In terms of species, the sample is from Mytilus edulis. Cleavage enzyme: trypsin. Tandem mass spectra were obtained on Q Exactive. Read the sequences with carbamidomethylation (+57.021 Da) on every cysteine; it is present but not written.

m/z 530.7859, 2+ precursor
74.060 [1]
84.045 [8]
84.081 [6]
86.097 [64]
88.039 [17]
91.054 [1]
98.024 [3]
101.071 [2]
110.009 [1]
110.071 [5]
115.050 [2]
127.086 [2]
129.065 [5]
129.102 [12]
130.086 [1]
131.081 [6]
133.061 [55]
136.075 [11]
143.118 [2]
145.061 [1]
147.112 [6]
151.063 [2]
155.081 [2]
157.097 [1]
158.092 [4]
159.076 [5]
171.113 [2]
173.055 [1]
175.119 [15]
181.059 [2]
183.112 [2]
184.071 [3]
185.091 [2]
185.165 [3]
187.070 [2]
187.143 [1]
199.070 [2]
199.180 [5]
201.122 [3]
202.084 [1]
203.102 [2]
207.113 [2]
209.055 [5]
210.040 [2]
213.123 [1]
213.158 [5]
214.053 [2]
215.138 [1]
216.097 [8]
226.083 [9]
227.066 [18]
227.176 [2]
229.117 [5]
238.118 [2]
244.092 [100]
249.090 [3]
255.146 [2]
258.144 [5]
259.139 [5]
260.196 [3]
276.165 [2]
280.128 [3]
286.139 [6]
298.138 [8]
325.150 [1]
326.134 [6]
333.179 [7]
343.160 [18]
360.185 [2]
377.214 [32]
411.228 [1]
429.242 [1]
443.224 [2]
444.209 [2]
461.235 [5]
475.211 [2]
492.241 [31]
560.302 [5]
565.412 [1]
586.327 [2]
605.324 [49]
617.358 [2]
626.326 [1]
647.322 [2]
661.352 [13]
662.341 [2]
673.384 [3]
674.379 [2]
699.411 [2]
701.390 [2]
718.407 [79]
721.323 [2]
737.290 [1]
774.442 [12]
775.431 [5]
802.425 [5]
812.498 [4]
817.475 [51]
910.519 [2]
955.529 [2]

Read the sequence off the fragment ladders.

Precursor (2+) at m/z 530.7859: neutral mass 1059.557 Da.

Reading from the C-terminal end, the y series starts at water plus a proton (19.018):
y1 175.119: +156.101 = R
y2 276.165: +101.046 = T
y3 377.214: +101.049 = T
y4 492.241: +115.027 = D
y5 605.324: +113.083 = L/I
y6 718.407: +113.083 = L/I
y7 817.475: +99.068 = V
Gap from the last y ion to MH+: 243.09 = a gap that could be D + Q, or E + N, or G + W

Series: b; read from: N-terminus; start: a proton (1.007):
b2 244.092: +243.085 = a gap that could be D + Q, or E + N, or G + W
b3 343.160: +99.068 = V

These singly charged ions give only part of the sequence: <gap 243.085>VLLDTTR. Leu and Ile weigh the same, so both are written L.

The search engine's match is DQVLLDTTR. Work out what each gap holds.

DQ accounts for the 243.085 gap (calc. 243.086).
Calculated mass 1059.556 Da; observed 1059.557 Da.

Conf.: confident, 99%
What each peak is: {"244.092": "b(2)", "718.407": "y(6)", "86.097": "imm L/I", "817.475": "y(7)", "605.324": "y(5)", "377.214": "y(3)", "492.241": "y(4)", "343.160": "b(3)", "227.066": "b(2)-NH3", "88.039": "a(1)", "175.119": "y(1)", "226.083": "b(2)-H2O", "84.045": "imm Q-NH3", "216.097": "a(2)", "326.134": "b(3)-NH3", "229.117": "internal-LD", "259.139": "y(2)-NH3", "213.158": "internal-VL", "199.180": "internal-LL-CO", "158.092": "y(1)-NH3", "201.122": "internal-LD-CO", "185.165": "internal-VL-CO", "276.165": "y(2)", "101.071": "imm Q", "185.091": "internal-TT-H2O", "227.176": "internal-LL", "475.211": "y(4)-NH3", "203.102": "internal-TT", "360.185": "y(3)-NH3", "74.060": "imm T", "325.150": "b(3)-H2O"}